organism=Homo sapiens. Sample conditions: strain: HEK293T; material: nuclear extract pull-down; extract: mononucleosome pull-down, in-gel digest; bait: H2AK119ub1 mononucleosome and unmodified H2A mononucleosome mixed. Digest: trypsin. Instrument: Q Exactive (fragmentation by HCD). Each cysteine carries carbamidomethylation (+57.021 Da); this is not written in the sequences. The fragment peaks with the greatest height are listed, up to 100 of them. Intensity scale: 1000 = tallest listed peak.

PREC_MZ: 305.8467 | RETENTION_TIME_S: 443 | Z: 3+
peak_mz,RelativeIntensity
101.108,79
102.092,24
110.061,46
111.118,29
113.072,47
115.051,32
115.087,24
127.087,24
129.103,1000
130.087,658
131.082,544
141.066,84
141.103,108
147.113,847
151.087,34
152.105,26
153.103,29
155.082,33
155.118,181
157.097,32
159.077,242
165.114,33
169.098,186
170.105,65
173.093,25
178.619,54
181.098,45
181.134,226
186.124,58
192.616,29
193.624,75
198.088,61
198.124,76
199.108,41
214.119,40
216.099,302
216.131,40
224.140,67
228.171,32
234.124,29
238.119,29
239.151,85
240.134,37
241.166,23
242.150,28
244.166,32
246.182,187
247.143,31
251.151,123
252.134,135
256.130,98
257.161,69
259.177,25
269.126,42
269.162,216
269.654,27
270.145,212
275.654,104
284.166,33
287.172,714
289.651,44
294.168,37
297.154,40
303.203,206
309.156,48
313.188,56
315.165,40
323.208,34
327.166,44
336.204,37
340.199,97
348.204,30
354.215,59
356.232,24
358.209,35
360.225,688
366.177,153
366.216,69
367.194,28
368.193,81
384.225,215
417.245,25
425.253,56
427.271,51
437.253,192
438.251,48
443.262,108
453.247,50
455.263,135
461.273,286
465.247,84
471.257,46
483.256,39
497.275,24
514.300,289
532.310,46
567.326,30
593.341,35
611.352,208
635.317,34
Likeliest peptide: KSAPATGGVK
P(correct): 0.99
Modifications: none
Mass error: -0.3 ppm
Cleavages seen: 7 of 9
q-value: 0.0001
Residues the ladder does not order: K1-A3
Explained peaks: 101.108 a1 | 115.051 internal GG | 129.103 y1-H2O | 130.087 y1-NH3 | 131.082 internal SA-CO | 141.066 internal SA-H2O | 141.103 internal AP-CO | 147.113 y1 | 152.105 y3++ | 155.082 internal AT-H2O | 157.097 internal GV | 159.077 internal SA | 169.098 internal AP | 173.093 internal AT | 192.616 b4++ | 198.088 internal TGG-H2O | 198.124 b2-H2O | 199.108 b2-NH3 | 214.119 internal GGV | 216.099 internal TGG | 228.171 y2-H2O | 238.119 internal SAP-H2O | 240.134 internal APA | 246.182 y2 | 256.130 internal SAP | 259.177 a3 | 269.162 b3-H2O | 269.654 b6-H2O++ | 270.145 b3-NH3 | 287.172 b3 | 303.203 y3 | 315.165 internal TGGV | 327.166 b8-NH3++ | 356.232 a4 | 360.225 y4 | 366.216 b4-H2O | 384.225 b4 | 427.271 a5 | 437.253 b5-H2O | 443.262 y5-H2O | 455.263 b5 | 461.273 y5 | 483.256 internal PATGGV | 514.300 y6-H2O | 532.310 y6 | 611.352 y7-H2O